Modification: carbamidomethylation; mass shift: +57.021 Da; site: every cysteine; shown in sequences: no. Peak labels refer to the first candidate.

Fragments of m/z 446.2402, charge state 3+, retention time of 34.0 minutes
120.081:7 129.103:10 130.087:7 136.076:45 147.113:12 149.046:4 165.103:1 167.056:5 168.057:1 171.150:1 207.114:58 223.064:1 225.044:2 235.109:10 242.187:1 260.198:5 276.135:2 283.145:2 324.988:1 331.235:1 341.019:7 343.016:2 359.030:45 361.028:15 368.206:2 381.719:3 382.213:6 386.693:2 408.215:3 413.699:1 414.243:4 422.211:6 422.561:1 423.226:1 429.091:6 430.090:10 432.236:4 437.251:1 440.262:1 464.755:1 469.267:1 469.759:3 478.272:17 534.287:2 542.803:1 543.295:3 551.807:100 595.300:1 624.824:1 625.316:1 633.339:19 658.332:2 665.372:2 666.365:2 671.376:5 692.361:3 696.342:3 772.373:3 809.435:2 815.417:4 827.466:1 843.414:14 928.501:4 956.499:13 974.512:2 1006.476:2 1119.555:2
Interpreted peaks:
551.81,y9++
207.11,a2
136.08,immonium Y
633.34,y10++
478.27,y8++
147.11,y1
235.11,b2
129.10,y1-H2O
120.08,immonium F
130.09,y1-NH3
260.20,y2
671.38,y6
432.24,int. FQR
414.24,y7++
469.76,y8-NH3++
543.30,y9-NH3++
1006.48,b8
368.21,y9+++
276.14,int. FQ
422.56,y10+++
542.80,y9-H2O++
624.82,y10-NH3++
331.24,y3
469.27,y8-H2O++
242.19,y2-H2O
595.30,int. YFQR
Best candidate: AYFQRPENALK (confidence 99%)
Modifications: none; Formula: C61H93N17O17; Calculated mass: 1335.6935 Da; Error: +3.9 ppm; Intensity explained: 63%; Backbone bonds with an ion: 8 of 10; Protein: Eukaryotic translation initiation factor 3 subunit A (EIF3A, Q14152); Position in protein: 3-13

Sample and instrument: The sample was prepared from Homo sapiens. These are HCD spectra.